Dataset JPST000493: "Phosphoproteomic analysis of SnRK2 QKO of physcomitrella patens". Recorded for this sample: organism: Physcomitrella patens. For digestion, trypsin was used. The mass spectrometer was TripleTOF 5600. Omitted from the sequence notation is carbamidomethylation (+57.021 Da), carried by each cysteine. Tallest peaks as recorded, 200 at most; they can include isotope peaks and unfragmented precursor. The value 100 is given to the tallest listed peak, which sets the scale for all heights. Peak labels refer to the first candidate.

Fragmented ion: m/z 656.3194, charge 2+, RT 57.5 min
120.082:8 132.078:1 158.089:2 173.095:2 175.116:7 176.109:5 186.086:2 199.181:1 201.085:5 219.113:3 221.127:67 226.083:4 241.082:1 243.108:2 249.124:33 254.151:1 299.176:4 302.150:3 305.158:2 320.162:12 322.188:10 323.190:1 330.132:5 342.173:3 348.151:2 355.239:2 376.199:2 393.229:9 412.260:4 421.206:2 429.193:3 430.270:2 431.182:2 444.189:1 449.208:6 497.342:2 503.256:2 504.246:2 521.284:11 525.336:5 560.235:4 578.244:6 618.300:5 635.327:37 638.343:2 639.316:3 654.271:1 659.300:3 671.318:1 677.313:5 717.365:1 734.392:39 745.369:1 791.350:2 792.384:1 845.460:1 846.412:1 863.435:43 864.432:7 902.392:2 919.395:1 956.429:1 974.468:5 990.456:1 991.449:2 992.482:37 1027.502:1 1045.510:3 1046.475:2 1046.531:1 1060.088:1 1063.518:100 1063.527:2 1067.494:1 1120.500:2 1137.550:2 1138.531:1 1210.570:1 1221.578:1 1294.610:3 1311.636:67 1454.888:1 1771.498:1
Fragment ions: Imm-F (120.082); y1 (175.116); internal-AE (201.085); internal-FA (219.113); a2 (221.127); internal-NQ (243.108); b2 (249.124); b3-18 (302.150); y2-17 (305.158); b3 (320.162); y2 (322.188); y2 iso1 (323.190); internal-AEE (330.132); y3-17 (376.199); y3 (393.229); a4 (421.206); b4 (449.208); y4 (521.284); b5-18 (560.235); b5 (578.244); y5-17 (618.300); y5 (635.327); b6-18 (659.300); b6 (677.313); y6-17 (717.365); y6 (734.392); b7 (791.350); y7-17 (846.412); y7 (863.435); y7 iso1 (864.432); b8-17 (902.392); y8-18 (974.468); b9 (990.456); y8 (992.482); y9-18 (1045.510); y9-17 (1046.475); y9 (1063.518); b10-17 (1120.500); y10 (1210.570); precursor (1311.636)
Best match: TFAEEVNQAFR
Certainty: firm
Other contenders: -
PTMs: none
Formula: C58H86N16O19
Calculated mass: 1310.6255 Da
Precursor mass error: -1.0 ppm
Explained intensity: 87%
Backbone bonds with an ion: 10 of 10
Measured neutral mass: 1310.624 Da